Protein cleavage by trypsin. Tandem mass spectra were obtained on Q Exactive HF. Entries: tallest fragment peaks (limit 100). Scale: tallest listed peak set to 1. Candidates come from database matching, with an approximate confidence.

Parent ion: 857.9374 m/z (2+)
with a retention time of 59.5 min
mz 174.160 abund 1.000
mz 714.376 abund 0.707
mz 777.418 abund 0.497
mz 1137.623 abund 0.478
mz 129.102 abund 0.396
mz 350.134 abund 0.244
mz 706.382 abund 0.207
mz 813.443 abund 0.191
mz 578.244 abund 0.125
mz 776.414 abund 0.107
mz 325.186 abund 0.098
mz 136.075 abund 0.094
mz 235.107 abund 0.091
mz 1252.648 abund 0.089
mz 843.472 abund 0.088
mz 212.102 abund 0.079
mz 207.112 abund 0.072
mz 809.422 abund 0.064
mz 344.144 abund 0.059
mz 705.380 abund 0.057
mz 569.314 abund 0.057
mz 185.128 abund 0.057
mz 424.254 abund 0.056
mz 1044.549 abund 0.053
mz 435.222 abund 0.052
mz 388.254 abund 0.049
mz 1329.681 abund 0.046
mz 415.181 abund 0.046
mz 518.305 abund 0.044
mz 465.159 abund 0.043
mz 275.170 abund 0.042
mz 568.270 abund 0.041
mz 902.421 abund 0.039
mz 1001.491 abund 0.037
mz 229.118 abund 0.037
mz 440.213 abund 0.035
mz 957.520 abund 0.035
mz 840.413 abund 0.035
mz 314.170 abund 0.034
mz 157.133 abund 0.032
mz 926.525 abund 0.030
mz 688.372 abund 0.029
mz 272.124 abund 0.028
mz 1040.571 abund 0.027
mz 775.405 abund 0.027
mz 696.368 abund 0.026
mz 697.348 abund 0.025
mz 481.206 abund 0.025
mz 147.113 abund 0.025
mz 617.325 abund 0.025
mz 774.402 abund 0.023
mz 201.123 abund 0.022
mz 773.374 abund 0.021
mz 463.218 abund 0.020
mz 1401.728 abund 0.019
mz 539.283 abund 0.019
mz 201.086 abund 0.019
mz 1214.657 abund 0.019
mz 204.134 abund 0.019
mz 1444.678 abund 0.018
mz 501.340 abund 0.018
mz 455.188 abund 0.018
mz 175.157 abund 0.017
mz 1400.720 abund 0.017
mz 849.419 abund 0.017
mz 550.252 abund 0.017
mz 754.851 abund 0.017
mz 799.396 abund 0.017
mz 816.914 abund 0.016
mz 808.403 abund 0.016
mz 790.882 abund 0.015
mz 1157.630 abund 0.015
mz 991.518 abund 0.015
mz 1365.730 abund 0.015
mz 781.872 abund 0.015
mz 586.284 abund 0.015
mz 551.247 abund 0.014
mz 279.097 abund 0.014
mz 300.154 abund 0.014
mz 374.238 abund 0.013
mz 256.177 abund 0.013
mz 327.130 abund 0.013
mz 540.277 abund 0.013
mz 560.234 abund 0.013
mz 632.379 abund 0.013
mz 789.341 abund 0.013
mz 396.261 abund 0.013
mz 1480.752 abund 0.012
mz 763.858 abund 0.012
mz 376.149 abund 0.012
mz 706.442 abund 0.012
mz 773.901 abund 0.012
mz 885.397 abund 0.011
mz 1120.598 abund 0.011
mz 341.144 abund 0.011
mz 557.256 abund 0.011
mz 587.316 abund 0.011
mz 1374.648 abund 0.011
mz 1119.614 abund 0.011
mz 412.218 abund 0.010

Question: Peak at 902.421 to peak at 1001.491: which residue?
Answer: Taking the difference yields 99.070, in agreement with valine (V), residue mass 99.068.

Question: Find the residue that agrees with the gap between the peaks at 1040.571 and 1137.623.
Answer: Measured gap 97.052 versus residue mass 97.053: a match to proline (P).

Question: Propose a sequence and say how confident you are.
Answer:
  YADLDPNIVPGGENLK: 99%

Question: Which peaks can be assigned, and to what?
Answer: 147.11 y1, 374.24 y3, 617.33 y6, 714.38 y7, 813.44 y8, 926.53 y9, 1040.57 y10, 1137.62 y11, 569.31 y11²⁺, 1252.65 y12, 1365.73 y13, 1480.75 y14, 235.11 b2, 350.13 b3, 463.22 b4, 578.24 b5, 789.34 b7, 902.42 b8, 1001.49 b9, 129.10 y1-H2O, 696.37 y7-H2O, 697.35 y7-NH3, 1119.61 y11-H2O, 1120.60 y11-NH3, 560.23 b5-H2O, 885.40 b8-NH3, 207.11 a2, 435.22 a4, 550.25 a5, 849.42 parent-NH3²⁺, 212.10 internal-PGG, 300.15 internal-ADL, 325.19 internal-PNI, 327.13 internal-DPN, 341.14 internal-PGGE, 344.14 internal-DLD, 415.18 internal-ADLD, 424.25 internal-PNIV, 440.21 internal-LDPN, 455.19 internal-PGGEN, 568.27 internal-PGGENL, 136.08 imm(Y)

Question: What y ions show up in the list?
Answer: y1, y3, y6, y7, y8, y9, y10, y11, y12, y13 and y14.